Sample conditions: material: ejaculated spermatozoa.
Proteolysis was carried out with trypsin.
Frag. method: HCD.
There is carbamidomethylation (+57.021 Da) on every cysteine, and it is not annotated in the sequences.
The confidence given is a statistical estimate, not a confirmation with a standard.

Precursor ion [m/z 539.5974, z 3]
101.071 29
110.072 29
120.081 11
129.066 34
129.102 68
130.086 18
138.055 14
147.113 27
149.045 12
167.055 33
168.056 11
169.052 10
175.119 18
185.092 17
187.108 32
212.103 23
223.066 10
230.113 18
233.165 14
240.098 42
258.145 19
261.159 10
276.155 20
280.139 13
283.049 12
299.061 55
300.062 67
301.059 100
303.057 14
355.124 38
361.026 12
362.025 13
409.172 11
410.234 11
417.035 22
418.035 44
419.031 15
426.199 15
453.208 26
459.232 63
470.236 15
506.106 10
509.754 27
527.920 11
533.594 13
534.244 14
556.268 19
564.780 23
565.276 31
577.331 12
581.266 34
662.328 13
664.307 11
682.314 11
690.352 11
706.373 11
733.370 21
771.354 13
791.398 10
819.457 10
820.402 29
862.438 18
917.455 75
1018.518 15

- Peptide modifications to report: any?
  No, none to report.

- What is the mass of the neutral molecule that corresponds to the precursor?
  Taking the proton mass 1.00728 off the m/z and then multiplying by 3 gives 1615.770 Da.

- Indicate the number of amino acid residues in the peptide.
  The peptide has 14 residues.

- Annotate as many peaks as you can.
  y1 +K 147.113 | y2 +E 276.155 | y4 +EE 534.244 | y5 +K 662.328 | y6 +A 733.370 | y7 +S 820.402 | y8 +P 917.455 | y8++ 459.232 | y9++ +T 509.754 | y1-H2O 129.102 | y1-NH3 130.086 | y2-H2O 258.145 | y10-H2O++ 564.780 | y10-NH3++ 565.276 | b2-NH3 240.098 | b3-NH3 355.124 | b4-H2O 453.208 | b5-H2O 581.266 | b6-H2O 682.314 | a1 101.071 | precursor-H2O+++ 533.594

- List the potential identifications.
  QQDVQTPSAKEEEK
Certainty: secure
Alternative assignments: nothing close

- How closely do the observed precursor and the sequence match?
  Error in ppm: +0.9 (calculated m/z 539.5969).